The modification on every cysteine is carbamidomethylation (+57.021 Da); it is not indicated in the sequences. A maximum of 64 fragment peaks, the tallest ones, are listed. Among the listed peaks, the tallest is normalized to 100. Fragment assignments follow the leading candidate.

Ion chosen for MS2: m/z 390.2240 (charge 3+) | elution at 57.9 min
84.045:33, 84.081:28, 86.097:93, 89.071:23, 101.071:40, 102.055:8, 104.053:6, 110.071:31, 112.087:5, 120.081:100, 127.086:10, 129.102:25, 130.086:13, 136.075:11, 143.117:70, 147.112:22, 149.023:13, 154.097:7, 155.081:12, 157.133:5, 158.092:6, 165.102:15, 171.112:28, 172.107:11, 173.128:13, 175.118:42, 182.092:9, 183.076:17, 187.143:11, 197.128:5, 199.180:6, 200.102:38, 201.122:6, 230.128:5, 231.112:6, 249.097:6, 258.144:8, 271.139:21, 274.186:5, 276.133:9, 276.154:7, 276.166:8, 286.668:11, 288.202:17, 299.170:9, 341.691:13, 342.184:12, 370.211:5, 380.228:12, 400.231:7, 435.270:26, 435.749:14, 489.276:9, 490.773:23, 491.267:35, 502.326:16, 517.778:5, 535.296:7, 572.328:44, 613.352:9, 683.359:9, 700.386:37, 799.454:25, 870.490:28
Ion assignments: 175.118 = y1 | 288.202 = y2 | 435.270 = y3 | 572.328 = y4 | 286.668 = y4(2+) | 700.386 = y5 | 799.454 = y6 | 400.231 = y6(2+) | 870.490 = y7 | 435.749 = y7(2+) | 535.296 = y9(2+) | 171.112 = b2 | 299.170 = b3 | 370.211 = b4 | 158.092 = y1-NH3 | 683.359 = y5-NH3 | 342.184 = y5-NH3(2+) | 491.267 = y8-NH3(2+) | 143.117 = a2 | 172.107 = int(AQ-CO) | 200.102 = int(AQ) | 271.139 = int(AQA) | 84.045 = imm Q-NH3 | 86.097 = imm L/I | 101.071 = imm Q | 110.071 = imm H | 112.087 = imm R-NH3 | 120.081 = imm F
Candidate sequences:
1. VAQAVQHFLR (confident)
Share of listed intensity explained: 66%
Backbone bonds with an ion: 9 of 9
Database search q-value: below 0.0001
Protein: Protein farnesyltransferase subunit beta (FNTB, A0A671WHK8)
Residues: 417-426
Taxon: Sparus aurata
Measured neutral mass: 1167.650 Da
Residues the ladder does not order: none

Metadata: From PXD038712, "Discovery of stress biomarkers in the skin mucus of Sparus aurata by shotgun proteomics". The sample derives from Sparus aurata. Proteolysis: trypsin. Analysis was carried out on Q Exactive.